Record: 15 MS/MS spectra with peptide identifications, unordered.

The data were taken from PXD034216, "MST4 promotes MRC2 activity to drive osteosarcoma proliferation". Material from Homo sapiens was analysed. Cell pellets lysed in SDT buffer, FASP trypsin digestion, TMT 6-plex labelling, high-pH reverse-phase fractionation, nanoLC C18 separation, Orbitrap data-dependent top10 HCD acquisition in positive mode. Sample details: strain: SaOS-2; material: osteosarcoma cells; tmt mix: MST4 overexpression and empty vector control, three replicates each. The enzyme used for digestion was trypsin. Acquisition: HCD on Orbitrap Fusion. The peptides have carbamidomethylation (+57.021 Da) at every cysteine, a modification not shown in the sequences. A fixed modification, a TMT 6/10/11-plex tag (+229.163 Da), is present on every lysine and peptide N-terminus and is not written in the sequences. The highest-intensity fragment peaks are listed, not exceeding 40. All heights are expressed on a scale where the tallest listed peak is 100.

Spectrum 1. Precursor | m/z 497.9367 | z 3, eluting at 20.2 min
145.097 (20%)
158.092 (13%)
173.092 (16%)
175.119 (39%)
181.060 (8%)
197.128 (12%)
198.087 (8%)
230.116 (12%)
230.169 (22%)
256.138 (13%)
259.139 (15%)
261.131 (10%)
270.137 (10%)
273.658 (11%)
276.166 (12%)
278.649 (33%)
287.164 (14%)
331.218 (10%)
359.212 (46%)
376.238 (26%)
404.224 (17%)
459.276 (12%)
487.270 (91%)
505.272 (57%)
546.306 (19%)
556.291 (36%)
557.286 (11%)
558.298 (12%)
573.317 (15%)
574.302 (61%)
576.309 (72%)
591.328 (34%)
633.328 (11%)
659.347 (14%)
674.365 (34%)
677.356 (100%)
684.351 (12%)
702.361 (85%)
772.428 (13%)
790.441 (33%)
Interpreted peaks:
mz,ion
175.119,y1 +R
276.166,y2 +T
404.224,y3 +Q
505.272,y4 +T
576.309,y5 +A
677.356,y6 +T
790.441,y7 +L
359.212,b1 +E
487.270,b2 +Q
574.302,b3 +S
702.361,b4 +Q
158.092,y1-NH3
259.139,y2-NH3
558.298,y5-H2O
659.347,y6-H2O
772.428,y7-H2O
556.291,b3-H2O
684.351,b4-H2O
331.218,a1
459.276,a2
546.306,a3
674.365,a4
145.097,TA-CO internal
173.092,TA internal
230.169,cleaved tag
Matches:
#1 EQSQLTATQTR - very high, 99%
PTMs: only the fixed ones | Cleavages seen: 10 of 10 | Organism: Homo sapiens

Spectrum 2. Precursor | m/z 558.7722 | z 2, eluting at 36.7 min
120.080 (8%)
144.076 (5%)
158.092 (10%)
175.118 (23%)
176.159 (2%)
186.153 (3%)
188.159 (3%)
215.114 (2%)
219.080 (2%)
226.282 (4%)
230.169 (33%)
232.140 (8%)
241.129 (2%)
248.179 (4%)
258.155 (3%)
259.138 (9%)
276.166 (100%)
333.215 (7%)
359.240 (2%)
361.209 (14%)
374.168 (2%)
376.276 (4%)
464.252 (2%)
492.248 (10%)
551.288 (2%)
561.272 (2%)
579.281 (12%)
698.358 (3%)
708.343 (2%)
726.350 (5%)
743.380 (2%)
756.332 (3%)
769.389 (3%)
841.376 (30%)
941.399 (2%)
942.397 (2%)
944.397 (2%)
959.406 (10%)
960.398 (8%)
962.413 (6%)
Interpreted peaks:
mz,ion
175.118,y1 +R
276.166,y2 +T
756.332,y6
361.209,b1 +M
492.248,b2 +M
579.281,b3 +S
726.350,b4 +F
841.376,b5 +D
158.092,y1-NH3
258.155,y2-H2O
259.138,y2-NH3
374.168,y3-NH3
561.272,b3-H2O
708.343,b4-H2O
333.215,a1
464.252,a2
551.288,a3
698.358,a4
219.080,MS internal
120.080,imm F
230.169,cleaved tag
Matches:
#1 MMSFDTR - very high, 99%
PTMs: only the fixed ones | Cleavages seen: 6 of 6 | Organism: Homo sapiens

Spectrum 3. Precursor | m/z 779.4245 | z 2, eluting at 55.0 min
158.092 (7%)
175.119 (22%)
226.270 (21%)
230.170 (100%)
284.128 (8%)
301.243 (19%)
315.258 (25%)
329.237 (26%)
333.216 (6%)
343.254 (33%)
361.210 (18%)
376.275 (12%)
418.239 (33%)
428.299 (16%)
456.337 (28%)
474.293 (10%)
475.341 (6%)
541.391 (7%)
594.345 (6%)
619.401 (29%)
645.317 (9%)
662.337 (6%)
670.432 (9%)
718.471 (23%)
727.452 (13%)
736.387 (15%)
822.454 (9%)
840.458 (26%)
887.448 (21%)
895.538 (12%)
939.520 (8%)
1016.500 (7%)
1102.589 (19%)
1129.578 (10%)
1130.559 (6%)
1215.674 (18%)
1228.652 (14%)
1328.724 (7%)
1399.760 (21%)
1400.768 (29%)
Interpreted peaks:
mz,ion
376.275,y1 +K
594.345,y3 +SM
822.454,y5 +VE
361.210,b1 +M
474.293,b2 +I
736.387,b4 +FD
333.216,a1
230.170,cleaved tag
Matches:
#1 MIFDVESMK - high, 90%
PTMs: only the fixed ones | Cleavages seen: 5 of 8 | Organism: Homo sapiens

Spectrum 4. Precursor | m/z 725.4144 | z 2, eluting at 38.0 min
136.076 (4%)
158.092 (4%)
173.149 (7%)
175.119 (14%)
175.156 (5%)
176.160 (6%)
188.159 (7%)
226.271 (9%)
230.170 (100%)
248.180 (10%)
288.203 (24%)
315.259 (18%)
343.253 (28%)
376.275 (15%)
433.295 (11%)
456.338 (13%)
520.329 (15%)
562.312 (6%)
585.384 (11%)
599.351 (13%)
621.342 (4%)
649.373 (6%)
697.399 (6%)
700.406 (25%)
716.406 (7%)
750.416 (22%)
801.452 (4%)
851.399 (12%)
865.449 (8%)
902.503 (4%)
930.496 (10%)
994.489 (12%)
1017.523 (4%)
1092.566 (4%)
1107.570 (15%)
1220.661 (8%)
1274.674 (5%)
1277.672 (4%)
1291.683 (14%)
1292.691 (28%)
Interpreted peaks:
mz,ion
376.275,y1 +K
433.295,y2 +G
520.329,y3 +S
649.373,y4 +E
750.416,y5 +T
865.449,y6 +D
994.489,y7 +E
1107.570,y8 +L
343.253,b1 +L
456.338,b2 +L
585.384,b3 +E
700.406,b4 +D
801.452,b5 +T
930.496,b6 +E
1017.523,b7 +S
315.259,a1
902.503,a6
716.406,precursor-H2O²⁺
230.170,cleaved tag
Matches:
#1 LLEDTESGK - very high, 99%
PTMs: only the fixed ones | Cleavages seen: 8 of 8 | Organism: Homo sapiens

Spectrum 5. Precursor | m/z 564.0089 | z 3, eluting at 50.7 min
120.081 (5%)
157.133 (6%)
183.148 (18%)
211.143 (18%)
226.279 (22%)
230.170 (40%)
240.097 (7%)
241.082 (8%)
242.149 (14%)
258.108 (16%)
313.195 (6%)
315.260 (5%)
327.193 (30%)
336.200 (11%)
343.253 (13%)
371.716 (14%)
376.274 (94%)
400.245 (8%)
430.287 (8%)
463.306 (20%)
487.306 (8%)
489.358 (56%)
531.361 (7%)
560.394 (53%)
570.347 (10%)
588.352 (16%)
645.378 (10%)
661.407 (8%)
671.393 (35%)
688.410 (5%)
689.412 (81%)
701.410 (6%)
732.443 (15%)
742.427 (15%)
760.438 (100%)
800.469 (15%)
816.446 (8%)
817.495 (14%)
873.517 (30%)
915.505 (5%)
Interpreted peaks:
mz,ion
376.274,y1 +K
489.358,y2 +L
560.394,y3 +A
817.495,y5 +QE
343.253,b1 +I
430.287,b2 +S
487.306,b3 +G
588.352,b4 +T
760.438,b6 +TA
873.517,b7 +L
800.469,y5-NH3
400.245,y5-H2O²⁺
570.347,b4-H2O
671.393,b5-H2O
742.427,b6-H2O
315.260,a1
732.443,a6
240.097,QE-H2O internal
242.149,LQ internal
258.108,QE internal
230.170,cleaved tag
Matches:
#1 ISGTTALQEALK - very high, 99%
PTMs: only the fixed ones | Cleavages seen: 9 of 11

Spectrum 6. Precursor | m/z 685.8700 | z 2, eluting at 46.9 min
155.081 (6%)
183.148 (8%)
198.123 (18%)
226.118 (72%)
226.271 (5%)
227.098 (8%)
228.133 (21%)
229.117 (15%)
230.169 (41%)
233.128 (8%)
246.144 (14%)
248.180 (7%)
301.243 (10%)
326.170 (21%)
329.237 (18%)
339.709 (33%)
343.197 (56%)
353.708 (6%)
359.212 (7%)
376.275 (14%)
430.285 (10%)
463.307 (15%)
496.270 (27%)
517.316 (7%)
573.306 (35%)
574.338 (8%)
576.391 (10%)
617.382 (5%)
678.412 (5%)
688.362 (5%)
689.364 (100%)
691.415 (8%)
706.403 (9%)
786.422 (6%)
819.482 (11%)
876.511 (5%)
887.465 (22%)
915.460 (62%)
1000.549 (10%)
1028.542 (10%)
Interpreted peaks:
mz,ion
246.144,y2 +QV
343.197,y3 +P
329.237,b1 +V
430.285,b2 +T
517.316,b3 +S
574.338,b4 +G
689.364,b5 +D
786.422,b6 +P
915.460,b7 +E
1028.542,b8 +L
228.133,y2-H2O
229.117,y2-NH3
326.170,y3-NH3
301.243,a1
887.465,a7
1000.549,a8
198.123,PQ-CO internal
226.118,PQ internal
230.169,cleaved tag
Matches:
#1 VTSGDPELPQV - very high, 99%
PTMs: only the fixed ones | Cleavages seen: 9 of 10 | Organism: Homo sapiens

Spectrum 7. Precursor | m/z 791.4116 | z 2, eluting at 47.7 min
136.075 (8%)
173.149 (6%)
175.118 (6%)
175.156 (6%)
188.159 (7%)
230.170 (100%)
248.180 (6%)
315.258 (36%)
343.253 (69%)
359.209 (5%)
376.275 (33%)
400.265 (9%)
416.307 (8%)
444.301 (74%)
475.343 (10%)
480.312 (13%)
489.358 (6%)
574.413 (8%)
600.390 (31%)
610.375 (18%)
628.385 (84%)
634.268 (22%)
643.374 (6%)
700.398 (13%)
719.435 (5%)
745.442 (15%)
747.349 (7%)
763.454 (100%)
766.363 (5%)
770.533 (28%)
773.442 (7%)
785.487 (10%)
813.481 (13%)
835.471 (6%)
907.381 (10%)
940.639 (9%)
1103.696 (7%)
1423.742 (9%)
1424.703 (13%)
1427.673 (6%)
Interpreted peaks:
mz,ion
376.275,y1 +K
489.358,y2 +I
835.471,y4 +CW
634.268,b3 +CED
747.349,b4 +I
907.381,b5 +C
230.170,cleaved tag
Matches:
#1 CEDICWIK - high, 90%
PTMs: only the fixed ones | Cleavages seen: 5 of 7 | Organism: Homo sapiens

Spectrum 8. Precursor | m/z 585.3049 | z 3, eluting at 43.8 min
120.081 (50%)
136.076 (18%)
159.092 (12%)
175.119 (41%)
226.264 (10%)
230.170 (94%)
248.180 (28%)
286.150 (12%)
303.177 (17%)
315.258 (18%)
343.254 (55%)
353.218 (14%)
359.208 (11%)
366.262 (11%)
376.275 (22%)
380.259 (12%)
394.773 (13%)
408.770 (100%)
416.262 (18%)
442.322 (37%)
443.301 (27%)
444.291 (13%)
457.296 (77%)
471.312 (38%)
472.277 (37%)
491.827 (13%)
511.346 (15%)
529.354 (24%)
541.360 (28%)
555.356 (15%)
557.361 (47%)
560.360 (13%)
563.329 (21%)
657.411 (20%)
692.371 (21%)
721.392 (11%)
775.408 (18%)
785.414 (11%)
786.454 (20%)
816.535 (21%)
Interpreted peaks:
mz,ion
175.119,y1 +R
303.177,y2 +Q
416.262,y3 +I
563.329,y4 +F
692.371,y5 +E
343.254,b1 +L
442.322,b2 +V
529.354,b3 +S
657.411,b4 +Q
786.454,b5 +E
286.150,y2-NH3
775.408,y6-CH4SO
511.346,b3-H2O
315.258,a1
120.081,imm F
230.170,cleaved tag
Matches:
#1 LVSQEEM[Oxidation]EFIQR - very high, 99%
PTMs: oxidation on M7 | Cleavages seen: 10 of 11 | Organism: Homo sapiens

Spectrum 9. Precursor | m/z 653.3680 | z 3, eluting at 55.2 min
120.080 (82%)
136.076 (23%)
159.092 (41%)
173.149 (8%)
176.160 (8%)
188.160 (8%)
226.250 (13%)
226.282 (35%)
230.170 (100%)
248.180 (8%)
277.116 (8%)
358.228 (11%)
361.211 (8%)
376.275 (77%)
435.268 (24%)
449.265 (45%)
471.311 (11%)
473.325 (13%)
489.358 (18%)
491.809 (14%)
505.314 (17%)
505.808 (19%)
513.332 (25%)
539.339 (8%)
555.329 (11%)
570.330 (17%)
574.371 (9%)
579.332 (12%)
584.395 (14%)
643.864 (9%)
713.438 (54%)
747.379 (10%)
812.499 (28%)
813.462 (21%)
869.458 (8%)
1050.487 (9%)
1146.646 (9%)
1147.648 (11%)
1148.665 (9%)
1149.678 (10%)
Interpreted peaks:
mz,ion
376.275,y1 +K
513.332,y2 +H
358.228,b1 +Q
471.311,b2 +L
584.395,b3 +L
713.438,b4 +E
812.499,b5 +V
120.080,imm F
159.092,imm W
230.170,cleaved tag
Matches:
#1 QLLEVFWGQDHK - very high, 99%
PTMs: only the fixed ones | Cleavages seen: 7 of 11 | Organism: Homo sapiens

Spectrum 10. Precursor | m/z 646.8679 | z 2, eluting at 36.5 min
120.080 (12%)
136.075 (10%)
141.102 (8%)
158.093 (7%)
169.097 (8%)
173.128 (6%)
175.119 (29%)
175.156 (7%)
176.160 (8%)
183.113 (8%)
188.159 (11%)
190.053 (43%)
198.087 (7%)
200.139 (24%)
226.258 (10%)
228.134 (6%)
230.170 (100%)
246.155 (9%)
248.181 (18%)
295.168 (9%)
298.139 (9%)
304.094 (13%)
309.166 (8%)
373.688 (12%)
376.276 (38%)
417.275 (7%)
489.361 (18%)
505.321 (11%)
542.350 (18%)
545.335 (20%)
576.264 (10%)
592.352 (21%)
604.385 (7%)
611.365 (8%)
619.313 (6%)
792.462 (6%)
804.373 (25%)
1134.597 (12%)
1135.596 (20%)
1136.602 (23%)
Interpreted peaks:
mz,ion
376.276,y1 +K
489.361,y2 +L
604.385,y3 +D
576.264,b3 +GCE
804.373,b5 +ID
230.170,cleaved tag
Matches:
#1 GCEIDLK - high, 90%
#2 LCGEDLK - very low, 5%
The fragments do not clearly separate these candidates.
PTMs: only the fixed ones | Cleavages seen: 4 of 6 | Organism: Homo sapiens

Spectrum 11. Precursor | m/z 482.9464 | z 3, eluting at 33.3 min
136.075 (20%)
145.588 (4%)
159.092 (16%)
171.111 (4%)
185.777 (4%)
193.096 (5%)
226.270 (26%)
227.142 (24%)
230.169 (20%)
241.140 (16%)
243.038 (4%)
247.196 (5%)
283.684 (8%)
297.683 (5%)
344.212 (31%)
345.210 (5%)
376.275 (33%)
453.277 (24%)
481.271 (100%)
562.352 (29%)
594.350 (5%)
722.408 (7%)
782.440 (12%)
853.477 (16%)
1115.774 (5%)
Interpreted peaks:
mz,ion
376.275,y1 +K
562.352,y2 +W
782.440,y4 +GY
853.477,y5 +A
344.212,b1 +N
481.271,b2 +H
241.140,b2²⁺
594.350,b3 +I
297.683,b3²⁺
722.408,b5 +AG
453.277,a2
136.075,imm Y
159.092,imm W
230.169,cleaved tag
Matches:
#1 NHIAGYWK - very high, 99%
PTMs: only the fixed ones | Cleavages seen: 7 of 7 | Organism: Homo sapiens

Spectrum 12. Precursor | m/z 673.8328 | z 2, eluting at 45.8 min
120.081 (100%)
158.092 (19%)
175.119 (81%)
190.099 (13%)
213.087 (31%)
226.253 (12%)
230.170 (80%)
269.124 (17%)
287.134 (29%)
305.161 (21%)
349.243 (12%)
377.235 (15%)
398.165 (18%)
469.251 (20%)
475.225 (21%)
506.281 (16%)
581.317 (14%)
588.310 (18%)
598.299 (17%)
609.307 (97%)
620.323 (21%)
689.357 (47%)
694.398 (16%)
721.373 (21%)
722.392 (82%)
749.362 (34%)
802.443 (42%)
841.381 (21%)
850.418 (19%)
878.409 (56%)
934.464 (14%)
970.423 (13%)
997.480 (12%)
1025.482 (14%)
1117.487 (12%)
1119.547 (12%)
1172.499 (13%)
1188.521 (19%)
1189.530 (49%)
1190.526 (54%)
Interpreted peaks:
mz,ion
175.119,y1 +R
469.251,y3 +FF
598.299,y4 +E
841.381,y6 +NE
970.423,y7 +E
377.235,b1 +F
506.281,b2 +E
620.323,b3 +N
749.362,b4 +E
878.409,b5 +E
1025.482,b6 +F
158.092,y1-NH3
305.161,y2-NH3
349.243,a1
721.373,a4
850.418,a5
997.480,a6
120.081,imm F
230.170,cleaved tag
Matches:
#1 FENEEFFR - very high, 99%
PTMs: only the fixed ones | Cleavages seen: 7 of 7 | Organism: Homo sapiens

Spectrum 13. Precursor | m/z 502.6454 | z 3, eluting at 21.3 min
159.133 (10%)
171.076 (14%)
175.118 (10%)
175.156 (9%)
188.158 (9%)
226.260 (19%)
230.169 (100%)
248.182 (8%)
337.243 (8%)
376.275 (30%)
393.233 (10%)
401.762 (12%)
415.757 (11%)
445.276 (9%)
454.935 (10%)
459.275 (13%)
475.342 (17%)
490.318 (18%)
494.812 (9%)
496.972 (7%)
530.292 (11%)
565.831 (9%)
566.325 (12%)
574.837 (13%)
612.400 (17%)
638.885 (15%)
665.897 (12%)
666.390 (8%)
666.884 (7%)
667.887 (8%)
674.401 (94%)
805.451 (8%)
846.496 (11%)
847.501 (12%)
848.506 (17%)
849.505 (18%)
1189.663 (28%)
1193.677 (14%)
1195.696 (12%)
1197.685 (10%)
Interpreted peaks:
mz,ion
376.275,y1 +K
490.318,y2 +N
415.757,b3²⁺ +NKE
459.275,b4²⁺ +S
565.831,b6²⁺ +VN
496.972,precursor-NH3³⁺
230.169,cleaved tag
Matches:
#1 NKESVNK - high, 90%
PTMs: only the fixed ones | Cleavages seen: 4 of 6 | Organism: Homo sapiens

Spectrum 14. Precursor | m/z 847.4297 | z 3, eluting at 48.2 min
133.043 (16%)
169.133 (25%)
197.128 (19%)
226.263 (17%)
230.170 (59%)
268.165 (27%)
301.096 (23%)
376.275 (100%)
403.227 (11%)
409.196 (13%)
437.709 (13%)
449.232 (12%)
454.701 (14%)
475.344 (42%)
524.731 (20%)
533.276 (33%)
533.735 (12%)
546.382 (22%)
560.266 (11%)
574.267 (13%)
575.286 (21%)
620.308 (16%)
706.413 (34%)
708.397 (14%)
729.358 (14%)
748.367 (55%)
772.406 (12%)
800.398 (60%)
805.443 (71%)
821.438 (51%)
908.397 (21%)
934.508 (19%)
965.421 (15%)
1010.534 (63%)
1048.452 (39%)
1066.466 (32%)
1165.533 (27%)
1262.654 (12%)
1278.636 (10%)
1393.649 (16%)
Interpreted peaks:
mz,ion
376.275,y1 +K
475.344,y2 +V
546.382,y3 +A
706.413,y4 +C
821.438,y5 +D
1262.654,y9
533.276,b3 +STD
620.308,b4 +S
748.367,b5 +Q
908.397,b6 +C
965.421,b7 +G
1066.466,b8 +T
1165.533,b9 +V
1393.649,b11 +ID
1048.452,b8-H2O
133.043,imm C(cam)
230.170,cleaved tag
Matches:
#1 STDSQCGTVIDVNIDCAVK - very high, 99%
PTMs: only the fixed ones | Cleavages seen: 14 of 18 | Organism: Homo sapiens

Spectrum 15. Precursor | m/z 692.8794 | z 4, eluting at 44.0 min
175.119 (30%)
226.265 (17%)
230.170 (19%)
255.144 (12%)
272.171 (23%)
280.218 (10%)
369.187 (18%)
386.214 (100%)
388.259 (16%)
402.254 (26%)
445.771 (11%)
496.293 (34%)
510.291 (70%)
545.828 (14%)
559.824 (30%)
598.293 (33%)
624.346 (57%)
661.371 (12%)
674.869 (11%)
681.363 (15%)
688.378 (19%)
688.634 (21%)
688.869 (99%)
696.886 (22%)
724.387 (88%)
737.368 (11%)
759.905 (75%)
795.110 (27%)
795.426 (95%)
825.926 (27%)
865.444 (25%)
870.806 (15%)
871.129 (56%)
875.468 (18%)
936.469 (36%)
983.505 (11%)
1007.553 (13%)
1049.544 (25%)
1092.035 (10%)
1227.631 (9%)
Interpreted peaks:
mz,ion
175.119,y1 +R
272.171,y2 +P
386.214,y3 +N
598.293,y5 +PD
661.371,y12²⁺
696.886,y13²⁺ +A
825.926,y15²⁺ +EE
875.468,y16²⁺ +V
983.505,y18²⁺ +SE
402.254,b3²⁺ +KSE
445.771,b4²⁺ +S
510.291,b5²⁺ +E
559.824,b6²⁺ +V
624.346,b7²⁺ +E
688.869,b8²⁺ +E
724.387,b9²⁺ +A
759.905,b10²⁺ +A
795.426,b11²⁺ +A
255.144,y2-NH3
369.187,y3-NH3
737.368,y6-NH3
936.469,y8-NH3
1049.544,y9-NH3
688.378,precursor-H2O⁴⁺
230.170,cleaved tag
688.634,precursor-H2O⁴⁺ 13C
Matches:
#1 KSESEVEEAAAIIAQRPDNPR - very high, 99%
PTMs: only the fixed ones | Cleavages seen: 13 of 20 | Organism: Homo sapiens